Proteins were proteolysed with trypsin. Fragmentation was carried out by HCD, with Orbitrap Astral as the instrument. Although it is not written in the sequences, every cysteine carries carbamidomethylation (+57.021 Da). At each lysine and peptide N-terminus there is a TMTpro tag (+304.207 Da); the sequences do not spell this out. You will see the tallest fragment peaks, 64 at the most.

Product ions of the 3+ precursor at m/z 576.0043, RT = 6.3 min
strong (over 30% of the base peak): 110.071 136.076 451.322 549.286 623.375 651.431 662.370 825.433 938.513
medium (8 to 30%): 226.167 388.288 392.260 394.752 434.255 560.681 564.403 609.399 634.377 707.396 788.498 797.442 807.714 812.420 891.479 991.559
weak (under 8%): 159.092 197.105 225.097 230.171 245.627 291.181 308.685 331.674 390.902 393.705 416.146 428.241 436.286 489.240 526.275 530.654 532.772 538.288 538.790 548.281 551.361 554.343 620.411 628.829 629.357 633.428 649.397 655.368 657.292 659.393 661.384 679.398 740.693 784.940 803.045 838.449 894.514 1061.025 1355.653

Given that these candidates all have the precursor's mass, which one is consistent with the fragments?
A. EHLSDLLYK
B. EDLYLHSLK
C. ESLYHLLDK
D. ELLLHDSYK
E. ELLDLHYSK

B (EDLYLHSLK). Series b and y, matched ions: 3 for A, 12 for B, 5 for C, 3 for D and 3 for E.

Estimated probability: 99%
Annotated peaks:
110.071: immonium H
825.433: b4
662.370: b3
938.513: b5
136.076: immonium Y
651.431: y3
549.286: b2
451.322: y1
564.403: y2
394.752: y4²⁺
434.255: b1
788.498: y4
634.377: a3
226.167: y1²⁺
797.442: a4
538.790: b6²⁺ 13C
633.428: y3-H2O
538.288: b6²⁺
225.097: internal HS
197.105: internal HS-CO